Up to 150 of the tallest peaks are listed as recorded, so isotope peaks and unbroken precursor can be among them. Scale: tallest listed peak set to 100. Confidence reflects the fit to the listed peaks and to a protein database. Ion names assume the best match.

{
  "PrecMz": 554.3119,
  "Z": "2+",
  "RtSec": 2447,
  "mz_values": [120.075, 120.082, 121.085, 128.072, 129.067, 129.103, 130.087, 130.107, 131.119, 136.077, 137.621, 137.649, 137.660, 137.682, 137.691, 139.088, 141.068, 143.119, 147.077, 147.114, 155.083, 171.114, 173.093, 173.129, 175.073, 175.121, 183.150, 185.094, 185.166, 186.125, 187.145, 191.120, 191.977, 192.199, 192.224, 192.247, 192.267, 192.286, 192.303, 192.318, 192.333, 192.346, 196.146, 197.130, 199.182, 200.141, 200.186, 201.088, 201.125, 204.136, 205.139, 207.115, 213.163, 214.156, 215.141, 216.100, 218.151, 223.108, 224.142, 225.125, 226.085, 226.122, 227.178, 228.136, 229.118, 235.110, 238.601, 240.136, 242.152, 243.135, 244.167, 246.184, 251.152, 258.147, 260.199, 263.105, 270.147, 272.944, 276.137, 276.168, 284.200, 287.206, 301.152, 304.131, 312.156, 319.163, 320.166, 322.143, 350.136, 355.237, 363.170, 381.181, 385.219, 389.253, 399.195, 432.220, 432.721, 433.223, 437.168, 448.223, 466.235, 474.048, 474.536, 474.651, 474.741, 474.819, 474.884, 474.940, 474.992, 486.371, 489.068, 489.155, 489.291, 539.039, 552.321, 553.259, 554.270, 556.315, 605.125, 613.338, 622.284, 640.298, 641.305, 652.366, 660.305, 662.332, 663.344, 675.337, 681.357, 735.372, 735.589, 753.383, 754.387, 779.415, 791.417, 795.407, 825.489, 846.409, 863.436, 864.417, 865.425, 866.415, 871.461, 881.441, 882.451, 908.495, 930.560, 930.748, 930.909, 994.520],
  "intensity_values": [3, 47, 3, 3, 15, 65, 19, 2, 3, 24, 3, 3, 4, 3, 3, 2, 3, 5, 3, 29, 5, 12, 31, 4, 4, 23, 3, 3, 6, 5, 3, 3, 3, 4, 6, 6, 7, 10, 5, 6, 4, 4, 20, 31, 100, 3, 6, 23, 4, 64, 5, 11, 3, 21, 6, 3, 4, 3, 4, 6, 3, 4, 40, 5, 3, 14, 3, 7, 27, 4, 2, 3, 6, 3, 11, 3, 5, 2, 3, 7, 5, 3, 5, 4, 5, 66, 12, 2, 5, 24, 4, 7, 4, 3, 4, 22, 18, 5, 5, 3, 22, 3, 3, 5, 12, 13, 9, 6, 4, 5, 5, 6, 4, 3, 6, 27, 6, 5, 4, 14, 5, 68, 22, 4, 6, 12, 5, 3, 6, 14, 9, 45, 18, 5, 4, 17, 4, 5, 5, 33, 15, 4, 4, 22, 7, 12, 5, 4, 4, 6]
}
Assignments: immonium F at 120.08, immonium F 13C at 121.09, y(1)-H2O at 129.10, y(1)-NH3 at 130.09, y(1)-H2O 13C at 130.11, SS-CO internal at 147.08, y(1) at 147.11, IS-CO internal at 173.13, SS internal at 175.07, y(2)-H2O at 186.13, a(2) at 199.18, a(2) 13C at 200.19, IS internal at 201.13, y(2) at 204.14, y(2) 13C at 205.14, SF-CO internal at 207.12, LQ-CO internal at 214.16, b(2) at 227.18, SF internal at 235.11, LQ internal at 242.15, FN[Deamidated] internal at 263.11, y(3)-H2O at 301.15, SSF-H2O internal at 304.13, y(3) at 319.16, y(3) 13C at 320.17, SSF internal at 322.14, SFN[Deamidated] internal at 350.14, b(3) at 355.24, y(8)-H2O++ at 432.22, y(8)-H2O++ 13C at 432.72, y(8)-H2O++ 13C2 at 433.22, SSFN[Deamidated] internal at 437.17, y(4)-H2O at 448.22, y(4) at 466.24, y(6)-H2O at 622.28, y(6) at 640.30, y(6) 13C at 641.31, y(7)-H2O at 735.37, y(7) at 753.38, y(7) 13C at 754.39, y(8)-H2O at 863.44, y(8)-NH3 at 864.42, y(8)-NH3 13C at 865.43, y(8) at 881.44, y(8) 13C at 882.45, y(9) at 994.52
Call: LLQISSFN[Deamidated]GK, secure, 99%
Mass error: +10.9 ppm; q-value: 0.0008; Measured neutral mass: 1106.609 Da; Residues whose order the peaks leave open: none

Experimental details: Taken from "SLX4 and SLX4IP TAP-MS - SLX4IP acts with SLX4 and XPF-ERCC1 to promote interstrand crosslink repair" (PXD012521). The analysed material came from Homo sapiens. Conditions of this sample: strain: HEK293T; material: cells; genotype: stable expression of C-terminal SFB-tagged SLX4IP; treatment: untreated; extract: tandem affinity purification (streptavidin and S-protein beads). The digest was prepared with trypsin. How were the spectra acquired? On Q Exactive, using HCD.